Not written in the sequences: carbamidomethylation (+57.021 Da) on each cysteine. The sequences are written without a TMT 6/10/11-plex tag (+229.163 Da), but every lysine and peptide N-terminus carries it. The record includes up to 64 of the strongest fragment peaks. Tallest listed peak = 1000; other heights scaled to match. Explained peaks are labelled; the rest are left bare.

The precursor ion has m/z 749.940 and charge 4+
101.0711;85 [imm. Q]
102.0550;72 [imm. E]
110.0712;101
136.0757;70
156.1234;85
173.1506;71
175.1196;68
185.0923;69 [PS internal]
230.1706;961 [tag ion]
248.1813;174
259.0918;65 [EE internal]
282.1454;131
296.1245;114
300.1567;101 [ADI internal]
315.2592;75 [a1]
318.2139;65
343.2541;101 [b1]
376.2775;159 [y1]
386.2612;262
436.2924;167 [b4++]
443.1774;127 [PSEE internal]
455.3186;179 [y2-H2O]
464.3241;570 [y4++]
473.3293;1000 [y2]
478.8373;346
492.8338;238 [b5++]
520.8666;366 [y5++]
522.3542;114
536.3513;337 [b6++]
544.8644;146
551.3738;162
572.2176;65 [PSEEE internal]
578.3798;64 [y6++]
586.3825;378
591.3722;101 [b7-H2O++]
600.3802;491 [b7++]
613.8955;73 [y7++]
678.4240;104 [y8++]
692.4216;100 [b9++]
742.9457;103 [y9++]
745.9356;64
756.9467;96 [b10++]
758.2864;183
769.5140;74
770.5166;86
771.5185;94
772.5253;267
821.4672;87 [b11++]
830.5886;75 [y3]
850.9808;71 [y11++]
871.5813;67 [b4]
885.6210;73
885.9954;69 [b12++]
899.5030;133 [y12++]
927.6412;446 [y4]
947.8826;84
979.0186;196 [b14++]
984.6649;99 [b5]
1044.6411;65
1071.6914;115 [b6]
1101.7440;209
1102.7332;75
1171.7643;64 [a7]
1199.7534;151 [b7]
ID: LKNGLSQPSEEEADIPKPK
Match probability: 0.99
Theoretical neutral mass: 2995.7365 Da
Bond coverage: 16 of 18
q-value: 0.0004
Species: Mus musculus
Stretches of unproven order: K2-G4

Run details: Source species: Mus musculus. Conditions of this sample: strain: C3H/10T1/2; material: cell lysate; extract: 4xS1m aptamer RNA pulldown, RNase A eluate. Proteins were proteolysed with trypsin. Fragmentation by HCD; spectra measured on LTQ Orbitrap Elite.